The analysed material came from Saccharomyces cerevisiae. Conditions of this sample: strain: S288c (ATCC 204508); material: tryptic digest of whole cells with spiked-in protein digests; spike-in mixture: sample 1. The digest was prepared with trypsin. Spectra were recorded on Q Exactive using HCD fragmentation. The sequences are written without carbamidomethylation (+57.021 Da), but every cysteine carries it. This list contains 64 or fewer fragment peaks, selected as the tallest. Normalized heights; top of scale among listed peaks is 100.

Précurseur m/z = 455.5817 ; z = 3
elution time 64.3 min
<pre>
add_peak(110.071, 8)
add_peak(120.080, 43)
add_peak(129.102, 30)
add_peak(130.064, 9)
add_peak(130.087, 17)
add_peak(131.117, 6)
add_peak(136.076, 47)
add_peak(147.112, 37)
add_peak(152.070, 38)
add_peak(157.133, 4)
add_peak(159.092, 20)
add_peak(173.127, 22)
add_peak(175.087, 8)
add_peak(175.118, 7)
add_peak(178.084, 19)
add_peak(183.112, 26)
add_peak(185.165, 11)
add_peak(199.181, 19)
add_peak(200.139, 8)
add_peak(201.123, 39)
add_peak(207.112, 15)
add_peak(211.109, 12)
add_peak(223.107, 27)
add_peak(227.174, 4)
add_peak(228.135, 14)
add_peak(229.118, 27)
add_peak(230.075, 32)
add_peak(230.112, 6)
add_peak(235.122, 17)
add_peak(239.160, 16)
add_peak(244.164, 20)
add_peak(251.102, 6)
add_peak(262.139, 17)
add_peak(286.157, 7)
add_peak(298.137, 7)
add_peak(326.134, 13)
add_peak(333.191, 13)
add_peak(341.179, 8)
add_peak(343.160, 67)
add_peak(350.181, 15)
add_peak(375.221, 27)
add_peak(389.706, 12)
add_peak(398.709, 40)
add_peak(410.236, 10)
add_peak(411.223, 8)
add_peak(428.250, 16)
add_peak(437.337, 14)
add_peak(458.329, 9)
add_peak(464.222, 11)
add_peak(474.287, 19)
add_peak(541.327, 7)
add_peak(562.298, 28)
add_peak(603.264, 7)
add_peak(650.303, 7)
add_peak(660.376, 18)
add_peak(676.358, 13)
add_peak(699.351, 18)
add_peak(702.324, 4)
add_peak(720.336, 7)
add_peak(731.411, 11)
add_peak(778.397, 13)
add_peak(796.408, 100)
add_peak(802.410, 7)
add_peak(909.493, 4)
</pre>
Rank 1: LNDLIPHTQWK, 99%
Modified residues: none
Elemental formula: C63H97N17O17
Calculated monoisotopic mass: 1363.7248 Da
Error: -1.1 ppm
Explained intensity: 42%
Bonds covered: 8 of 10
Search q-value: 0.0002
Protein match: Sphingosine-1-phosphate lyase (DPL1, Q05567)
Residues: 155-165
Taxon: Saccharomyces cerevisiae
Assigned peaks: y1 = 147.112, y2 = 333.191, y4 = 562.298, y5 = 699.351, y5^2 = 350.181, y6 = 796.408, y6^2 = 398.709, y7 = 909.493, b2 = 228.135, b3 = 343.160, y1-H2O = 129.102, y1-NH3 = 130.087, y5-H2O^2 = 341.179, y6-H2O = 778.397, y6-H2O^2 = 389.706, b2-NH3 = 211.109, b3-NH3 = 326.134, a2 = 200.139, internal PHTQ = 464.222, internal PHTQW = 650.303, immonium H = 110.071, immonium W = 159.092